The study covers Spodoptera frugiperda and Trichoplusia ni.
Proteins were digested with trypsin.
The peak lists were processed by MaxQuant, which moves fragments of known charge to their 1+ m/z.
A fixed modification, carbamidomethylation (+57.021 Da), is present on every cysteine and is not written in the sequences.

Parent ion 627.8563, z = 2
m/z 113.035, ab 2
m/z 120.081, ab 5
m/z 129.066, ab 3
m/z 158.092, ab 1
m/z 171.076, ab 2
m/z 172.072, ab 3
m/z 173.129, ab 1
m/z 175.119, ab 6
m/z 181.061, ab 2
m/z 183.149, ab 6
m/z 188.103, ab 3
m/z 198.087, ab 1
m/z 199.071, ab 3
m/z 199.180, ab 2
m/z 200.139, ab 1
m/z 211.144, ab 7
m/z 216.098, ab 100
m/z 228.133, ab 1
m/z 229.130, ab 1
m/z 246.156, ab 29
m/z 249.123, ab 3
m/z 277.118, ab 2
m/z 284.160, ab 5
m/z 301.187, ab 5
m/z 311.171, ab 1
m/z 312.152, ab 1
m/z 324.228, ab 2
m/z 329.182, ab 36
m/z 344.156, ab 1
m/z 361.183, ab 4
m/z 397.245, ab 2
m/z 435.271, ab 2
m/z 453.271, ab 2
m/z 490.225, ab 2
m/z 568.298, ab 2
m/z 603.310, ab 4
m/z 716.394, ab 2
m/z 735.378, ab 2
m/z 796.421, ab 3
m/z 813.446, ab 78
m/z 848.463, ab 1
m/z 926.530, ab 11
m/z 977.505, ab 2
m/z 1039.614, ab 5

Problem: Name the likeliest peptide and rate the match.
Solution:
* TNIIPIIEDAR (0.99)

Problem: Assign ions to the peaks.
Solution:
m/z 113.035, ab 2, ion n/a
m/z 120.081, ab 5, ion n/a
m/z 129.066, ab 3, ion n/a
m/z 158.092, ab 1, ion y1-NH3
m/z 171.076, ab 2, ion n/a
m/z 172.072, ab 3, ion n/a
m/z 173.129, ab 1, ion n/a
m/z 175.119, ab 6, ion y1
m/z 181.061, ab 2, ion n/a
m/z 183.149, ab 6, ion internal-IP-CO
m/z 188.103, ab 3, ion a2
m/z 198.087, ab 1, ion b2-H2O
m/z 199.071, ab 3, ion b2-NH3
m/z 199.180, ab 2, ion n/a
m/z 200.139, ab 1, ion internal-NI-CO
m/z 211.144, ab 7, ion internal-IP
m/z 216.098, ab 100, ion b2
m/z 228.133, ab 1, ion internal-NI
m/z 229.130, ab 1, ion y2-NH3
m/z 246.156, ab 29, ion y2
m/z 249.123, ab 3, ion n/a
m/z 277.118, ab 2, ion n/a
m/z 284.160, ab 5, ion n/a
m/z 301.187, ab 5, ion a3
m/z 311.171, ab 1, ion b3-H2O
m/z 312.152, ab 1, ion b3-NH3
m/z 324.228, ab 2, ion internal-IIP
m/z 329.182, ab 36, ion b3
m/z 344.156, ab 1, ion y3-NH3
m/z 361.183, ab 4, ion y3
m/z 397.245, ab 2, ion n/a
m/z 435.271, ab 2, ion n/a
m/z 453.271, ab 2, ion internal-PIIE
m/z 490.225, ab 2, ion y4
m/z 568.298, ab 2, ion internal-PIIED
m/z 603.310, ab 4, ion y5
m/z 716.394, ab 2, ion y6
m/z 735.378, ab 2, ion n/a
m/z 796.421, ab 3, ion y7-NH3
m/z 813.446, ab 78, ion y7
m/z 848.463, ab 1, ion n/a
m/z 926.530, ab 11, ion y8
m/z 977.505, ab 2, ion n/a
m/z 1039.614, ab 5, ion y9

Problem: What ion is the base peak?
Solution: The peak at m/z 216.098 belongs to b2, i.e. the first 2 residues (TN), charge 1+.

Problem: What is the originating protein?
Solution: rRNA 2'-O-methyltransferase fibrillarin (LOC118276839, A0A2H1V073, Spodoptera frugiperda), residues 208 to 218; number of other genes with the same peptide: 1.

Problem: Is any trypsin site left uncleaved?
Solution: No, none.

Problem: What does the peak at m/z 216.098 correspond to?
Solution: That peak, m/z 216.098, is b2: the first 2 residues (TN), charge 1+.